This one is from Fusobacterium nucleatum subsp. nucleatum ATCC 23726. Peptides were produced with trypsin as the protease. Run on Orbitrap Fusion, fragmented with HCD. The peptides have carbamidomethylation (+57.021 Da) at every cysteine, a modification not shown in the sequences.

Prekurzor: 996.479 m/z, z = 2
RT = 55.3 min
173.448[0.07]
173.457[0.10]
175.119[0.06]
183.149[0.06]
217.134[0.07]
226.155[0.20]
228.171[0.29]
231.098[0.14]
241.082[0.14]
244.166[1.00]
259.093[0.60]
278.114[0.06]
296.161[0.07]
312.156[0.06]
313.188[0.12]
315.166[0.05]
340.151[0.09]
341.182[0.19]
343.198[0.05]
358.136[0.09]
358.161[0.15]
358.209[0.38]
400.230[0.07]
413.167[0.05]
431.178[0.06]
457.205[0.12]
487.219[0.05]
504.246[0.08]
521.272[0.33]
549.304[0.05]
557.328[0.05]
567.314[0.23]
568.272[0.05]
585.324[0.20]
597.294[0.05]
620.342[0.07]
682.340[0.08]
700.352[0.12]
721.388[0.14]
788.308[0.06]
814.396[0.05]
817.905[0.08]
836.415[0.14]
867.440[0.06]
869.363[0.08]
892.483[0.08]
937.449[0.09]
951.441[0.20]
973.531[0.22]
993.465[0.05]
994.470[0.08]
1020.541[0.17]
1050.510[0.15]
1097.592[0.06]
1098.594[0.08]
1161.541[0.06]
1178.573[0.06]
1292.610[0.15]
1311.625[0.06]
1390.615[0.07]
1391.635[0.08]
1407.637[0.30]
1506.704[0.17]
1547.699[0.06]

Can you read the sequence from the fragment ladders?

Since the precursor at m/z 996.479 has charge 2+, its neutral mass is 1990.943 Da.

Starting from water plus a proton (19.018), the y series reads from the C-terminus:
y2 244.166: +225.148 = tentatively K + P, order unknown
y3 358.209: +114.043 = N
y4 521.272: +163.063 = Y
y5 620.342: +99.070 = V
y6 721.388: +101.046 = T
y7 836.415: +115.027 = D
y8 951.441: +115.026 = D
y9 1050.510: +99.069 = V
y10 1178.573: +128.063 = Q
y11 1292.610: +114.037 = N
y12 1407.637: +115.027 = D
y13 1506.704: +99.067 = V
From the last y ion to the intact peptide (MH+): 485.25 = an open gap

b series from the N-terminal end, starting value H+ (1.007):
b2 259.093: +258.086 = maybe E + E
b3 358.161: +99.068 = V
b5 585.324: +227.163 = tentatively K + V, order unknown
b6 700.352: +115.028 = D
b7 814.396: +114.044 = N

From b 358.161, y 1506.704 and the neutral mass: 128.09 = K

Partial sequence: {258.086}VKVDNQVDDTVYN{225.148}.

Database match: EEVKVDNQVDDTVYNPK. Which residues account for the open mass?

258.086 = EE (calculated 258.085)
225.148 = PK (calculated 225.148)
Calculated mass 1990.948 Da; observed 1990.943 Da.

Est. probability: 0.99
Ions assigned: 226.155: y2-18; 228.171: int. VK; 231.098: a2; 241.082: b2-18; 244.166: y2; 259.093: b2; 278.114: int. YN; 340.151: b3-18; 341.182: y3-17; 343.198: int. KVD; 358.136: int. DNQ; 358.161: b3; 358.209: y3; 431.178: int. VDDT; 457.205: int. VDNQ; 504.246: y4-17; 521.272: y4; 557.328: a5; 567.314: b5-18; 585.324: b5; 620.342: y5; 682.340: b6-18; 700.352: b6; 721.388: y6; 814.396: b7; 817.905: y14^2; 836.415: y7; 867.440: y15^2; 951.441: y8; 1050.510: y9; 1161.541: y10-17; 1178.573: y10; 1292.610: y11; 1390.615: y12-17; 1407.637: y12; 1506.704: y13